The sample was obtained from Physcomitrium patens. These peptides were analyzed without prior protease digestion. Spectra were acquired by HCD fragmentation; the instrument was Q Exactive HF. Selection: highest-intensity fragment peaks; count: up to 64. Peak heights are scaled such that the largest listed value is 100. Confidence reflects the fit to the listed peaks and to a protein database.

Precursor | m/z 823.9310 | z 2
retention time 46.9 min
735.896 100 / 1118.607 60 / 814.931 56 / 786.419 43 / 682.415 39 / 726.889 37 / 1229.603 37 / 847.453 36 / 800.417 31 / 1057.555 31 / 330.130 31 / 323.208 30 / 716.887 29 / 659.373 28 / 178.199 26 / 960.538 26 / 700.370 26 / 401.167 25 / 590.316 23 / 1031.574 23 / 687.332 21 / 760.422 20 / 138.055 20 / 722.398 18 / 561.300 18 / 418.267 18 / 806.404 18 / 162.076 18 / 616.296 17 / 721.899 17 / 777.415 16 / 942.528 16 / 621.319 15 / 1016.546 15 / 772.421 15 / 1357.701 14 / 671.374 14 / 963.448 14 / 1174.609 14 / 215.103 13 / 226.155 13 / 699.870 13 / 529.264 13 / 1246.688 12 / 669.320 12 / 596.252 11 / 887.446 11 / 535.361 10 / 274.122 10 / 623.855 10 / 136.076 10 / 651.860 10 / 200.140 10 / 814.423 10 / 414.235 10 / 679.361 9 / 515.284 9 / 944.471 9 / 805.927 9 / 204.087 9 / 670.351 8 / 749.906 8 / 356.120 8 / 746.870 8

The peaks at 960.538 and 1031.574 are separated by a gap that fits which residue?
The interval measures 71.036 and matches alanine (A), residue mass 71.037.

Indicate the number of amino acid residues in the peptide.
17 amino acid residues.

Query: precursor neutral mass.
That works out to 1645.847 Da: (m/z − 1.00728) × 2.

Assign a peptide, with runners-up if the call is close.
VDDAKSALSGLGDKLTG
Confidence: 99%

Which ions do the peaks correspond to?
418.267  y4
590.316  y6
760.422  y8
847.453  y9
960.538  y10
1031.574  y11
1118.607  y12
623.855  y13 2+
659.373  y14 2+
716.887  y15 2+
215.103  b2
330.130  b3
401.167  b4
529.264  b5
616.296  b6
687.332  b7
800.417  b8
887.446  b9
944.471  b10
1057.555  b11
1229.603  b13
1357.701  b14
735.896  b15 2+
786.419  b16 2+
515.284  y5-H2O
942.528  y10-H2O
669.320  b7-H2O
670.351  b14-H2O 2+
726.889  b15-H2O 2+
777.415  b16-H2O 2+
772.421  a8
814.931  parent-H2O 2+
200.140  AK internal
414.235  LGDK internal

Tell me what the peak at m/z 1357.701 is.
The ion observed at m/z 1357.701 is b14. It represents the first 14 residues (VDDAKSALSGLGDK), charge 1+.

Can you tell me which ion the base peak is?
The ion b15 2+ gives the peak at m/z 735.896; it corresponds to the first 15 residues (VDDAKSALSGLGDKL), charge 2+.

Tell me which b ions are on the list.
b2, b3, b4, b5, b6, b7, b8, b9, b10, b11, b13, b14, b15 and b16.

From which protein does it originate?
Uncharacterized protein (LOC112272658, A0A2K1IX92), residues 217 to 233.